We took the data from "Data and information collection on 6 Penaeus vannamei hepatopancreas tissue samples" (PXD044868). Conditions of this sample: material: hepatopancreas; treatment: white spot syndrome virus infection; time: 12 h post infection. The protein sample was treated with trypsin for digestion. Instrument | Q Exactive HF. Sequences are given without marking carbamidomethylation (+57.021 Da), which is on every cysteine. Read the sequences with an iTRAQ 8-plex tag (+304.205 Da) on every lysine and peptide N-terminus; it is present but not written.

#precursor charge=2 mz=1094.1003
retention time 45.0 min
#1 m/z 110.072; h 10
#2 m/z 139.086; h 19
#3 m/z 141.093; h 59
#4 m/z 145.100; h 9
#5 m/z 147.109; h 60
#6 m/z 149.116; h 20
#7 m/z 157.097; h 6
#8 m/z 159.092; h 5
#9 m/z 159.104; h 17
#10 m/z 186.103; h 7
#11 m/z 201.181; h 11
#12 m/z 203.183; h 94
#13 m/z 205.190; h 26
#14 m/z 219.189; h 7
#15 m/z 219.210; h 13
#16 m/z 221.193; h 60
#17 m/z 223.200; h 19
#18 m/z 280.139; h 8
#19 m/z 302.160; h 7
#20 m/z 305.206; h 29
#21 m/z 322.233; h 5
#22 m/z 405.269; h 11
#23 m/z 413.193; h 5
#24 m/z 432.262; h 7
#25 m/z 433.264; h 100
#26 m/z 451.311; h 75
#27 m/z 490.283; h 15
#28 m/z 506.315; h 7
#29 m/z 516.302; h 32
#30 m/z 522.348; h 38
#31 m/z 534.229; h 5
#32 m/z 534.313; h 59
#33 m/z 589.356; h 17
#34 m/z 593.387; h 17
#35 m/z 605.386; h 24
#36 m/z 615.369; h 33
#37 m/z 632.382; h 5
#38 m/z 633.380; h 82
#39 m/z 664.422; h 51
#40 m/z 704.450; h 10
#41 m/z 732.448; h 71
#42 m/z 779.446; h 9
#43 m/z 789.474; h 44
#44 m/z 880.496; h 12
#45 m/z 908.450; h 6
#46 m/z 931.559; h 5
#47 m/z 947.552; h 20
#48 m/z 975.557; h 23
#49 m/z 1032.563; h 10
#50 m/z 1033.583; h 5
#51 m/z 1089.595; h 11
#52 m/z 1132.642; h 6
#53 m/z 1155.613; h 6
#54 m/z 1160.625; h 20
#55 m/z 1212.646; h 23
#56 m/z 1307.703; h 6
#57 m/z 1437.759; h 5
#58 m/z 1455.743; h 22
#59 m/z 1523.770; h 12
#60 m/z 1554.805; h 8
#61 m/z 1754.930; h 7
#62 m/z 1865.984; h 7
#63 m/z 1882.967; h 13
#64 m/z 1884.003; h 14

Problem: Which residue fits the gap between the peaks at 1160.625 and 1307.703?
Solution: The gap equals 147.078 and corresponds to phenylalanine (F), which has a residue mass of 147.068.

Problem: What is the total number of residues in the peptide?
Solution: The peptide has 16 residues.

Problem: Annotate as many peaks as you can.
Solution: 451.31 is y1 +K, 522.35 is y2 +A, 593.39 is y3 +A, 664.42 is y4 +A, 779.45 is y5 +D, 880.50 is y6 +T, 1155.61 is y9 +GAF, 1212.65 is y10 +G, 1455.74 is y12 +GW, 1554.81 is y13 +V, 1754.93 is y15 +TV, 433.26 is b1 +Q, 534.31 is b2 +T, 633.38 is b3 +V, 732.45 is b4 +V, 789.47 is b5 +G, 975.56 is b6 +W, 1032.56 is b7 +G, 1089.60 is b8 +G, 1160.63 is b9 +A, 1307.70 is b10 +F, 1523.77 is b12 +TD, 1437.76 is y12-18, 516.30 is b2-18, 615.37 is b3-18, 405.27 is a1, 506.32 is a2, 605.39 is a3, 704.45 is a4, 947.55 is a6, 157.10 is int VG, 159.09 is W immonium

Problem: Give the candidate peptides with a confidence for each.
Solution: QTVVGWGGAFTDAAAK 99%

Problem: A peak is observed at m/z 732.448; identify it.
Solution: m/z: 732.448 | Ion: b4 | Description: the first 4 residues (QTVV), charge 1+

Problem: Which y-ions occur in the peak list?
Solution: y1, y2, y3, y4, y5, y6, y9, y10, y12, y13 and y15.